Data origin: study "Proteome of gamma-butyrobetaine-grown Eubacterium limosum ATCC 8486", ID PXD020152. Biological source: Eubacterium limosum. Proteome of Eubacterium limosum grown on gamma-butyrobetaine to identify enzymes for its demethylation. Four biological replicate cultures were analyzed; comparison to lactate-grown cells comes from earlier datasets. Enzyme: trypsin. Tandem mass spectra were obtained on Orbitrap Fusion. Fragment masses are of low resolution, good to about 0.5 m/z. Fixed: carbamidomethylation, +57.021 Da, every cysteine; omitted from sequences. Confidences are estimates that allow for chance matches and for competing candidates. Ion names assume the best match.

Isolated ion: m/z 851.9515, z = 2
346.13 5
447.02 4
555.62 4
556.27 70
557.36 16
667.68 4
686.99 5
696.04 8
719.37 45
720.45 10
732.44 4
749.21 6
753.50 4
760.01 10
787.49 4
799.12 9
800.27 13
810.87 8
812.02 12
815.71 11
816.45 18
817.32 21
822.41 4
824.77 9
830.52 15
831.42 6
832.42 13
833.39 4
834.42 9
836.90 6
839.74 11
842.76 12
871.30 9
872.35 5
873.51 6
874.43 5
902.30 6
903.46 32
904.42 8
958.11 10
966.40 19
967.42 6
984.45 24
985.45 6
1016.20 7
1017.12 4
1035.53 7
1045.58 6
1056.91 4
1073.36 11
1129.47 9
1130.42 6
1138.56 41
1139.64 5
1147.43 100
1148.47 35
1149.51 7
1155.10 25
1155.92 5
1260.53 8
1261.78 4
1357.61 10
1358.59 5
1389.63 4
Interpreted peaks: 346.13 is y3 | 556.27 is y5 or b5 | 719.37 is y6 | 720.45 is y6 isotope | 760.01 is y13^2 | 800.27 is b7 | 816.45 is y14^2 | 832.42 is y7 | 833.39 is y7 isotope | 842.76 is precursor-H2O^2 | 871.30 is b8 | 872.35 is b8 isotope | 903.46 is y8 | 904.42 is y8 isotope | 966.40 is b9-H2O | 984.45 is b9 | 985.45 is b9 isotope | 1129.47 is b10-H2O | 1147.43 is y10 or b10 | 1260.53 is y11 | 1357.61 is b12 | 1358.59 is b12 isotope | 1389.63 is y12
Assignment: AIEELN[Deamidated]EALYPIAQK
Posterior probability: 0.40
Next best: other (0.60)